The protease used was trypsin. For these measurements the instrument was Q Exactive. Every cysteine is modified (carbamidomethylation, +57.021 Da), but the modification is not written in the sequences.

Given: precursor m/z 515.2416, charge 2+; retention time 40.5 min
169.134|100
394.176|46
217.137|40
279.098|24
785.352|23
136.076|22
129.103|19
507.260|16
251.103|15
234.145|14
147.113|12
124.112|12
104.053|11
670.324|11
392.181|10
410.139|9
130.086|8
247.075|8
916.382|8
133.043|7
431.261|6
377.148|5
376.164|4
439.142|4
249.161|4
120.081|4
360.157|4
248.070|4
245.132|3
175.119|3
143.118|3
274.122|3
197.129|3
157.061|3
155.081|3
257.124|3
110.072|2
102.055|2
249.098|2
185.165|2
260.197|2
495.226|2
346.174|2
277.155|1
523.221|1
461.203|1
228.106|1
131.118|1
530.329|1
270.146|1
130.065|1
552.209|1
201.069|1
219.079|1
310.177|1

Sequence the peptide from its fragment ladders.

Since the precursor at m/z 515.2416 has charge 2+, its neutral mass is 1028.469 Da.

The y series is read from the C-terminus and starts from water plus a proton (19.018):
y1 147.113: +128.095 = K
y2 234.145: +87.032 = S
y3 394.176: +160.031 = C(+57.02)
y4 507.260: +113.084 = L/I
y5 670.324: +163.064 = Y
y6 785.352: +115.028 = D
y7 916.382: +131.030 = M
Between the last y ion and the whole peptide (MH+): 113.09 = L/I

Reading the b ions from the N-terminus, with a proton (1.007) as the start:
b2 245.132: +244.125 = a gap (could be F + P, or L/I + M, in either order)
b3 360.157: +115.025 = D
b4 523.221: +163.064 = Y

The peptide matched here is LMDYICSK; its mass is calculated as 1028.467 Da. Telling L from I takes more than these masses.

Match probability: 99%
Fragment ions: 394.18 (y3); 217.14 (a2); 279.10 (internal DY); 785.35 (y6); 136.08 (imm Y); 129.10 (y1-H2O); 507.26 (y4); 251.10 (internal DY-CO); 234.15 (y2); 147.11 (y1); 104.05 (imm M); 670.32 (y5); 392.18 (internal DYI); 410.14 (internal MDY); 130.09 (y1-NH3); 247.08 (internal MD); 916.38 (y7); 133.04 (imm C(cam)); 377.15 (y3-NH3); 376.16 (y3-H2O); 249.16 (internal YI-CO); 360.16 (b3); 248.07 (internal CS); 245.13 (b2); 274.12 (internal IC); 495.23 (a4); 277.16 (internal YI); 523.22 (b4); 552.21 (internal DYIC); 219.08 (internal MD-CO)